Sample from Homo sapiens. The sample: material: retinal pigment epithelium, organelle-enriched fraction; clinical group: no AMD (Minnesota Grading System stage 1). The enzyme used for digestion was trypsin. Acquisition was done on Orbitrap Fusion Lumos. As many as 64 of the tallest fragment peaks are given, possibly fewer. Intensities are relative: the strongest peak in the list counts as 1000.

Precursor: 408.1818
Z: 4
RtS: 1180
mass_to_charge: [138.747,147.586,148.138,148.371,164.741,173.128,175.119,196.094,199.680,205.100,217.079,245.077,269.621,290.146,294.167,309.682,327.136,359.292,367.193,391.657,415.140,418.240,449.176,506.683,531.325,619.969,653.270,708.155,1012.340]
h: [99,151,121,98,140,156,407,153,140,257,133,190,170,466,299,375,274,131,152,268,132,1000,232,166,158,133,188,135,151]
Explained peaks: 147.586 b2++, 175.119 y1, 196.094 b3-H2O++, 205.100 b3++, 245.077 DE internal, 269.621 b4++, 290.146 y2, 294.167 b2, 309.682 y5++, 327.136 b5++, 367.193 y6++, 391.657 b6++, 418.240 y3, 449.176 b7++, 506.683 b8++, 531.325 y4, 653.270 b5
Proposed sequence: RHDEDEDDSLKDR, 99%
Modified residues: none
Elemental formula: C63H100N22O29
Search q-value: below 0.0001
Source protein: Protein furry homolog-like (FRYL, O94915)
Location: 1329-1341
Organism: Homo sapiens
Precursor neutral mass: 1628.698 Da
Residues whose order the peaks leave open: R1-H2